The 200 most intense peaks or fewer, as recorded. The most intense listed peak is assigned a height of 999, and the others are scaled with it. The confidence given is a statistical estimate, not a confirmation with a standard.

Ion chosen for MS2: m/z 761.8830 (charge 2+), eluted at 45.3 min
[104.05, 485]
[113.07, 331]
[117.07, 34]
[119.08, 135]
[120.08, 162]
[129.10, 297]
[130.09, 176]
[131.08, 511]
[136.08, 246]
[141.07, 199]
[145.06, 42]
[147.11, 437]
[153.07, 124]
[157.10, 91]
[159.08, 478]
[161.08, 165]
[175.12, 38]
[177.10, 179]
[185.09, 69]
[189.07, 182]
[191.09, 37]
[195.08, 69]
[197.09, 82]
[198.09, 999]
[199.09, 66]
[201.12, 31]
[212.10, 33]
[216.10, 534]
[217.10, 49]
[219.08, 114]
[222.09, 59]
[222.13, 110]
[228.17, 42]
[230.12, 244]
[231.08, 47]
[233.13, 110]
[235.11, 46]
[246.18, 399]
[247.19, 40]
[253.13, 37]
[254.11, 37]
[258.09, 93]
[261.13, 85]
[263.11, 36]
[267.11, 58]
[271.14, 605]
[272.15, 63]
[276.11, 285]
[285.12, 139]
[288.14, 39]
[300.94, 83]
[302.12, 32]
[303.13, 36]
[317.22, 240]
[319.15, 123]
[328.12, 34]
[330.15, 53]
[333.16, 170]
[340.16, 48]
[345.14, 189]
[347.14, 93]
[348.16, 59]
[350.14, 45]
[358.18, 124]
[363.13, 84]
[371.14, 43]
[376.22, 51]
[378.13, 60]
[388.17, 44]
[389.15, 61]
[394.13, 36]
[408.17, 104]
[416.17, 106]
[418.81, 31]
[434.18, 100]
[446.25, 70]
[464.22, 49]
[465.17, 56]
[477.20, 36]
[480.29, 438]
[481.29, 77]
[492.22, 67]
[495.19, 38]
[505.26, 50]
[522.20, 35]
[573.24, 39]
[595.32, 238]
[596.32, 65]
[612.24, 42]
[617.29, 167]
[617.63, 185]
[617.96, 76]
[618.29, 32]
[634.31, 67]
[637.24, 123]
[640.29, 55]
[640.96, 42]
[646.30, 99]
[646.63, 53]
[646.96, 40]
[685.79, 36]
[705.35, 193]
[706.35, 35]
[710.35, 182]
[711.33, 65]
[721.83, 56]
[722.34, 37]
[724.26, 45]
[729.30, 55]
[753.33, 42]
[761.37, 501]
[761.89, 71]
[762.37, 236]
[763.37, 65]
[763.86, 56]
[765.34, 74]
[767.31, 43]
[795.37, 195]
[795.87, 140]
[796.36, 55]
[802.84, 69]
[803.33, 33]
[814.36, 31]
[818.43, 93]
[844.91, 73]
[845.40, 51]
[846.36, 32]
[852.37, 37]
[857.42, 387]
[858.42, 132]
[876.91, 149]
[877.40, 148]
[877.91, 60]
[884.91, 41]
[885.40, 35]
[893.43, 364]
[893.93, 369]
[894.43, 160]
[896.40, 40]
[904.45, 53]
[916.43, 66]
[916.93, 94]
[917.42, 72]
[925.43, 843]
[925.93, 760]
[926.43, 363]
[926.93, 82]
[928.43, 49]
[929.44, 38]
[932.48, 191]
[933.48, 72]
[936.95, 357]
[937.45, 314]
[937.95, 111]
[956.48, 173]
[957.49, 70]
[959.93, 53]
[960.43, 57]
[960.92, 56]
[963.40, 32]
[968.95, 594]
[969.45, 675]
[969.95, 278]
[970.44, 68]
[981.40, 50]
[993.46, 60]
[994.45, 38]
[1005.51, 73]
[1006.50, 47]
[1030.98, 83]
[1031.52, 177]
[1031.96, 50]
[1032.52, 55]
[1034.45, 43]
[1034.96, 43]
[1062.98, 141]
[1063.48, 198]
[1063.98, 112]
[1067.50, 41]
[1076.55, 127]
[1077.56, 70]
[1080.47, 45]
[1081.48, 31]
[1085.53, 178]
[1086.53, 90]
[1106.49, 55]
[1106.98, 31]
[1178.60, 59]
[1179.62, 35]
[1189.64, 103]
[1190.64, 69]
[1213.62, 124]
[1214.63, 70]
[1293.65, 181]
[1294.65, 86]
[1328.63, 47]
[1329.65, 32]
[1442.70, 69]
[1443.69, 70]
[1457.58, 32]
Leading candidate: TQDFVNIAEETQK
Probability: 90%
Also possible: none close
Error: +13.4 ppm; Bond coverage: 10 of 12; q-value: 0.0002; Protein's organism: Carnobacterium maltaromaticum
Annotated peaks:
y1: 147.11
y3: 376.22
y4: 505.26
y5: 634.31
y6: 705.35
y7: 818.43
y8: 932.48
y10: 1178.60
y11: 1293.65
b2: 230.12
b3: 345.14
b4: 492.22
y1-H2O: 129.10
y1-NH3: 130.09
y5-NH3: 617.29
b2-H2O: 212.10
b3-NH3: 328.12
a4: 464.22
imm(F): 120.08
y5-NH3 isotope: 618.29
y6 isotope: 706.35
y8 isotope: 933.48
y11 isotope: 1294.65
Apparently also in the isolation window: ASGMSPYM(ox)NDKEVFDDYAVK/3 at m/z 761.68, with b2 159.08, b3 216.10, y2 246.18, y3 317.22, b4 347.14, b5 434.18, y4 480.29, y5 595.32, y6 710.35, y7 857.42, y8 956.48, y9 1085.53, y10 1213.62, y12 1442.70

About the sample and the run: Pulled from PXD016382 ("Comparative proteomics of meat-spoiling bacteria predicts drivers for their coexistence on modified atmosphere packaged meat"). The digesting enzyme was trypsin. Mass spectrometer: Q Exactive HF-X. Fragmentation method: HCD.